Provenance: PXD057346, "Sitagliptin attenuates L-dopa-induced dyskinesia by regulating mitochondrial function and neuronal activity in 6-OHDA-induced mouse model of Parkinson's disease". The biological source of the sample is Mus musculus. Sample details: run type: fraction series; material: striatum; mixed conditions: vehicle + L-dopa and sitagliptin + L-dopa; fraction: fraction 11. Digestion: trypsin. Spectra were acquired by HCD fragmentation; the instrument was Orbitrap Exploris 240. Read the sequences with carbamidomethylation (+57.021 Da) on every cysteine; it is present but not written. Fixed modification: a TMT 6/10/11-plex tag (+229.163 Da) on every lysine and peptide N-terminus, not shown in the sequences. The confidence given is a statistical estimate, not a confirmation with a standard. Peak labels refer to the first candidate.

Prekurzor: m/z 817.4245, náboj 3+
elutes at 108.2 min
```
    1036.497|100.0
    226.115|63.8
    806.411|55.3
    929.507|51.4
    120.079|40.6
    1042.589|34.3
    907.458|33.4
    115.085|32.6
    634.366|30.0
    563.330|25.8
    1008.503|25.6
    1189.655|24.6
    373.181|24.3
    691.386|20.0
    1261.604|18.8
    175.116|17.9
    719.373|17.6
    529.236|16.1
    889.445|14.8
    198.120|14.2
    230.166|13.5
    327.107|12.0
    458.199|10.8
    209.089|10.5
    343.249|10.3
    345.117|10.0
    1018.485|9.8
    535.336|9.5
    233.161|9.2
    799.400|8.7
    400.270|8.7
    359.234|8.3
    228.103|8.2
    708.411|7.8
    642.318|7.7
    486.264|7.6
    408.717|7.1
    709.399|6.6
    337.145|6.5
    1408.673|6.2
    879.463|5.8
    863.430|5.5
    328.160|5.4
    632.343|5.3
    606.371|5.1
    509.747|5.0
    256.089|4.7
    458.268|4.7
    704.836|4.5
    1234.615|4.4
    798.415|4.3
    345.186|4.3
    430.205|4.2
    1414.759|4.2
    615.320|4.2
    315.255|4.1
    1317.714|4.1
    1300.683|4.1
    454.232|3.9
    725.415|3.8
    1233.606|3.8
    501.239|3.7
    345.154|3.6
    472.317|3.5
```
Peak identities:
- 175.116: y1
- 359.234: y3
- 472.317: y4
- 632.343: y5
- 719.373: y6
- 408.717: y7(2+)
- 929.507: y8
- 1042.589: y9
- 1189.655: y10
- 1317.714: y11
- 1414.759: y12
- 343.249: b1
- 400.270: b2
- 563.330: b3
- 634.366: b4
- 691.386: b5
- 806.411: b6
- 907.458: b7
- 1036.497: b8
- 1261.604: b10
- 1408.673: b11
- 615.320: y5-NH3
- 798.415: y7-H2O
- 799.400: y7-NH3
- 1300.683: y11-NH3
- 889.445: b7-H2O
- 1018.485: b8-H2O
- 315.255: a1
- 535.336: a3
- 606.371: a4
- 879.463: a7
- 1008.503: a8
- 1233.606: a10
- 198.120: int. PQ-CO
- 226.115: int. PQ
- 327.107: int. PSC-H2O
- 345.117: int. PSC
- 345.154: int. CIA
- 373.181: int. PQF
- 458.199: int. IPSC
- 486.264: int. PQFI
- 529.236: int. PSCIA
- 642.318: int. PSCIAI
- 120.079: Imm-F
- 230.166: whole tag
- 1234.615: a10 M+1
Suggested sequence: LGYAGN[+0.9840]TEPQFIIPSCIAIR, 0.99
Elemental formula: C108[13C]4H177N26[15N]O32S | Mass error: -14.7 ppm | Share of listed intensity explained: 86% | Backbone bonds with an ion: 18 of 19 | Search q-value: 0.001 | From protein: Actin-related protein 3B (Actr3b, Q641P0) | Species: Mus musculus | Order not shown by the fragments: A18-I19